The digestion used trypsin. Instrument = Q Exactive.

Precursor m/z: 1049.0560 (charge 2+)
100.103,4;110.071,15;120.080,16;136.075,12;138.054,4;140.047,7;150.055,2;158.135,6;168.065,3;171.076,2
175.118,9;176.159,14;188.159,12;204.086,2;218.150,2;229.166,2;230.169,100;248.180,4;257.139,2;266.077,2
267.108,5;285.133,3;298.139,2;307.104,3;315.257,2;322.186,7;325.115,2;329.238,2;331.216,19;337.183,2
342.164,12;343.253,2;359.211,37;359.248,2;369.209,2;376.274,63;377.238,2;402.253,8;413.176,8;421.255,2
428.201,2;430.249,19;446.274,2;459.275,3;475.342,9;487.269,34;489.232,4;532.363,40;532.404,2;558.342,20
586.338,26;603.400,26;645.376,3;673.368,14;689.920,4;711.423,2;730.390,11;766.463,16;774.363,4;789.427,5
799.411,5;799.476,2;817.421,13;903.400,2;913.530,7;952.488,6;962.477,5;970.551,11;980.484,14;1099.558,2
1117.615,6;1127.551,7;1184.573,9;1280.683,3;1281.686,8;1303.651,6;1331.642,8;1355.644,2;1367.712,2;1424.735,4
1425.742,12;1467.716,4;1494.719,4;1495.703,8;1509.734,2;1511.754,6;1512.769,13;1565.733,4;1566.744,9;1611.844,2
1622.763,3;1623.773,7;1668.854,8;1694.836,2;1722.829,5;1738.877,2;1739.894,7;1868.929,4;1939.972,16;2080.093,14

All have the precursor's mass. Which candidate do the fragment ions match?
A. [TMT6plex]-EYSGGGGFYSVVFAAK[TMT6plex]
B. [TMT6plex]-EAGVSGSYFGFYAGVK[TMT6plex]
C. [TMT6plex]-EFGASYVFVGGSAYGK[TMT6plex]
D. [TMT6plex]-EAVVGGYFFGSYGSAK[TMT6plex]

[TMT6plex]-EAGVSGSYFGFYAGVK[TMT6plex], choice B. Matching the b and y ions to the spectrum gives 3 for A, 25 for B, 3 for C and 4 for D.

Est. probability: 0.99
Annotated peaks: 230.17 [tag ion], 376.27 [y1], 532.36 [y3], 359.21 [b1], 487.27 [b3], 586.34 [b4], 603.40 [y4], 558.34 [a4], 430.25 [b2], 331.22 [a1], 766.46 [y5], 120.08 [imm. F], 980.48 [b8], 673.37 [b5], 817.42 [b7], 136.08 [imm. Y], 970.55 [y7], 730.39 [b6], 1184.57 [b10], 475.34 [y2], 402.25 [a2], 1331.64 [b11], 1127.55 [b9], 913.53 [y6], 1117.62 [y8], 952.49 [a8], 1303.65 [a11], 1511.75 [y12], 789.43 [a7], 799.41 [b7-H2O], 962.48 [b8-H2O], 1565.73 [b13], 1424.74 [y11], 1280.68 [y9], 645.38 [a5], 459.28 [a3], 1622.76 [b14], 1367.71 [y10], 1099.56 [a9], 359.25 [y1-NH3]